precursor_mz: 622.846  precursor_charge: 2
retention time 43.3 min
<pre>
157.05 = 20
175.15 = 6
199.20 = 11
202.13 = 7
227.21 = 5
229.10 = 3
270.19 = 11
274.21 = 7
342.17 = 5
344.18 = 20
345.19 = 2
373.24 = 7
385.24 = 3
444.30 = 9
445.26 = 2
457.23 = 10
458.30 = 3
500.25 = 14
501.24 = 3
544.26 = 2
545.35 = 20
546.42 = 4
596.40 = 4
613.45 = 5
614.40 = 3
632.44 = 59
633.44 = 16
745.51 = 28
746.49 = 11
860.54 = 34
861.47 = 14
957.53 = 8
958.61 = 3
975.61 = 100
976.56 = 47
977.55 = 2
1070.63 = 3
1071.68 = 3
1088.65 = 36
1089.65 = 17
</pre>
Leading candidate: [Carbamyl]-LIDDLSTAVVR [moderate]
Annotation: b1 = 157.05, y1 = 175.15, b2 = 270.19, y2 = 274.21, y3 = 373.24, b3 = 385.24, y4 = 444.30, y4 M+1 = 445.26, b4 = 500.25, b4 M+1 = 501.24, y5 = 545.35, y5 M+1 = 546.42, b5 = 613.45, y6 = 632.44, y6 M+1 = 633.44, y7 = 745.51, y7 M+1 = 746.49, y8 = 860.54, y8 M+1 = 861.47, y9-H2O = 957.53, y9-H2O M+1 = 958.61, y9 = 975.61, y9 M+1 = 976.56, y10 = 1088.65, y10 M+1 = 1089.65

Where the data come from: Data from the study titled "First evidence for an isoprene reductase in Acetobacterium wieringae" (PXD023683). Conditions of this sample: organism: enrichment culture (Acetobacterium wieringae and Comamonas sp.); material: cells; medium: H2/bicarbonate minimal medium; treatment: isoprene; time: 10 days. Digested with trypsin. MS/MS on Orbitrap Fusion Lumos, fragmentation by HCD. Fragments were measured at unit resolution, so match them within 0.5 m/z.